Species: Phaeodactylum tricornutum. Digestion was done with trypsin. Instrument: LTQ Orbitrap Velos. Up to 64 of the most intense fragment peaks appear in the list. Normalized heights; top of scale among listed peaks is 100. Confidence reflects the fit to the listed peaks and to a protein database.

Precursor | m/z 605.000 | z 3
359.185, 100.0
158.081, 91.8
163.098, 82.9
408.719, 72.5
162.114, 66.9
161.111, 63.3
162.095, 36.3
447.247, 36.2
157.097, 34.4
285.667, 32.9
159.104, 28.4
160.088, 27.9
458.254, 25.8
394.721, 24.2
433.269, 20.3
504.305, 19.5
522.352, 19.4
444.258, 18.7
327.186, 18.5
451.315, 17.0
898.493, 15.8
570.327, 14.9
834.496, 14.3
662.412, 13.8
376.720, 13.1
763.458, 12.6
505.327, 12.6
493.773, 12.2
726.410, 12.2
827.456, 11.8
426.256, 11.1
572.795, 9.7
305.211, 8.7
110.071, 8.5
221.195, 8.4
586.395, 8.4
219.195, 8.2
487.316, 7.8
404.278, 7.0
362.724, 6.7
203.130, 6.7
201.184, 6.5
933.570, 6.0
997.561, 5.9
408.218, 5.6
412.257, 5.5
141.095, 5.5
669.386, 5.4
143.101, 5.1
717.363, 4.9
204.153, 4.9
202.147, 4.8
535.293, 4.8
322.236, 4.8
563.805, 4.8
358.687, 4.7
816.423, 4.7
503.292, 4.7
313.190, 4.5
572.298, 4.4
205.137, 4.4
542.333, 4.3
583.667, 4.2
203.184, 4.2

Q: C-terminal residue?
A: Lysine, i.e. K.

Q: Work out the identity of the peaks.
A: 451.315 = y1, 522.352 = y2, 669.386 = y3, 726.410 = y4, 827.456 = y5, 898.493 = y6, 997.561 = y7, 433.269 = b1, 570.327 = b2, 285.667 = b2++, 717.363 = b3, 359.185 = b3++, 816.423 = b4, 408.719 = b4++, 458.254 = b5++, 493.773 = b6++, 505.327 = y2-NH3, 662.412 = y4-CH4SO, 763.458 = y5-CH4SO, 834.496 = y6-CH4SO, 535.293 = b7-H2O++, 563.805 = b8-H2O++, 542.333 = a2, 583.667 = p-CH4SO+++, 110.071 = imm(H), 305.211 = tag ion

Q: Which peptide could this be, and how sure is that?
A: (itraq8)-QHM(ox)VVATGM(ox)AK(itraq8)
Confidence in the match: 0.99